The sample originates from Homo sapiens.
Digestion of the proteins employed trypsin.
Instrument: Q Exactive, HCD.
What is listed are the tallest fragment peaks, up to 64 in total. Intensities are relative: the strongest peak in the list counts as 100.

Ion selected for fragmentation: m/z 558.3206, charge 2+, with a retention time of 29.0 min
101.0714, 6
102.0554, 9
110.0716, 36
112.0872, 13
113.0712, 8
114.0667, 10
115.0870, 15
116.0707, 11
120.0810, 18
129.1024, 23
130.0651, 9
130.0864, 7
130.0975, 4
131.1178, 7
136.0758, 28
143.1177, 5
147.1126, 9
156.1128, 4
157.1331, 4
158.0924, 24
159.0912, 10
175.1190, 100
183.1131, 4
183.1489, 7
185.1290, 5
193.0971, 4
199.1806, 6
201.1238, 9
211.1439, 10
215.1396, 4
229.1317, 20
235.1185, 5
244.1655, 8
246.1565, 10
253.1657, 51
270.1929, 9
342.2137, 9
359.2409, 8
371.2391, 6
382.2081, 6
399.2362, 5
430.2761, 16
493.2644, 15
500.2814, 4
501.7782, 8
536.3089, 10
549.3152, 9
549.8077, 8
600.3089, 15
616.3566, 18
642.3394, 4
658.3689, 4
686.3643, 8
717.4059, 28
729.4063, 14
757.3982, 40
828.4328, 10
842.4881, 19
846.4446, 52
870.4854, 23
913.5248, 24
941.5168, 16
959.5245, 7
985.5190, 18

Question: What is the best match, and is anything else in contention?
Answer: LRETWALAR
Reliability: almost certain, 99%
Other candidates: nothing close

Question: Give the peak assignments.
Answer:
102.0554  imm E
112.0872  imm R-NH3
157.1331  AL-CO internal
158.0924  y1-NH3
159.0912  imm W
175.1190  y1
185.1290  AL internal
229.1317  y2-NH3
246.1565  y2
253.1657  b2-NH3
270.1929  b2
342.2137  y3-NH3
359.2409  y3
371.2391  a3
382.2081  b3-NH3
399.2362  b3
430.2761  y4
493.2644  y8-NH3²⁺
500.2814  b4
501.7782  y8²⁺
549.3152  parent-H2O²⁺
549.8077  parent-NH3²⁺
616.3566  y5
658.3689  a5
686.3643  b5
717.4059  y6
729.4063  a6
757.3982  b6
828.4328  y7-H2O
842.4881  a7
846.4446  y7
870.4854  b7
913.5248  a8
941.5168  b8
985.5190  y8-NH3

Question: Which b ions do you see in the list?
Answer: b2, b3, b4, b5, b6, b7 and b8.

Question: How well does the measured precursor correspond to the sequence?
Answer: A theoretical m/z of 558.3196 puts the error at +1.7 ppm.

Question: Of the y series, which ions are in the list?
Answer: y1, y2, y3, y4, y5, y6, y7 and y8.